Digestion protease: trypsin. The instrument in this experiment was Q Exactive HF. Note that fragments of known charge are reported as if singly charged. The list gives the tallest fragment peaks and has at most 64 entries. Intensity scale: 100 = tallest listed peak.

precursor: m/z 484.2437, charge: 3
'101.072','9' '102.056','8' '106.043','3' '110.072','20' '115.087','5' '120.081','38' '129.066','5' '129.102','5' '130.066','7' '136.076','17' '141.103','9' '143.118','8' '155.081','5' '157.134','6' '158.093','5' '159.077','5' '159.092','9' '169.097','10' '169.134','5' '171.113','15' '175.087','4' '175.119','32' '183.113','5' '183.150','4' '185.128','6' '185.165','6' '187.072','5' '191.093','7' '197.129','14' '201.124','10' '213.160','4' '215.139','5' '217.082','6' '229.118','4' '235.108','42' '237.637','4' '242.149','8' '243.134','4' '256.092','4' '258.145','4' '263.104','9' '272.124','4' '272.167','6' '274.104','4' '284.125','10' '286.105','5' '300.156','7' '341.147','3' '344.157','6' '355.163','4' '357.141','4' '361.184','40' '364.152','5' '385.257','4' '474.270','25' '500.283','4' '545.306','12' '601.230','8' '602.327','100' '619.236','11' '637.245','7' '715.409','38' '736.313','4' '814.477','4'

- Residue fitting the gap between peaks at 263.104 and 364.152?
  Between the peaks lies a gap of 101.048, matching threonine (T), for which the residue mass is 101.048.

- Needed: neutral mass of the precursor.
  Multiplying (m/z − 1.00728) by 3 gives a neutral mass of 1449.709 Da.

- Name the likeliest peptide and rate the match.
  DFTDSAVLGALGER - 99%

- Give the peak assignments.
  175.119 [y_1] | 361.184 [y_3] | 474.270 [y_4] | 237.637 [y_4(2+)] | 545.306 [y_5] | 602.327 [y_6] | 715.409 [y_7] | 814.477 [y_8] | 263.104 [b_2] | 364.152 [b_3] | 637.245 [b_6] | 736.313 [b_7] | 158.093 [y_1-NH3] | 344.157 [y_3-NH3] | 619.236 [b_6-H2O] | 235.108 [a_2] | 101.072 [internal GA-CO] | 129.066 [internal GA] | 143.118 [internal AV-CO] | 157.134 [internal AL-CO] | 159.077 [internal SA] | 171.113 [internal AV] | 185.128 [internal AL] | 185.165 [internal VL-CO] | 187.072 [internal GE] | 213.160 [internal VL] | 217.082 [internal TD] | 242.149 [internal LGA] | 256.092 [internal DSA-H2O] | 258.145 [internal SAV] | 274.104 [internal DSA] | 300.156 [internal LGE] | 102.056 [E immonium] | 120.081 [F immonium]

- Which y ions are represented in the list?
  y1, y3, y4, y5, y6, y7 and y8.

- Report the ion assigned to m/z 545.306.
  Assignment for m/z 545.306: y_5, i.e. the last 5 residues (ALGER), charge 1+.

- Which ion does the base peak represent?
  The m/z 602.327 peak is y_6, meaning the last 6 residues (GALGER), charge 1+.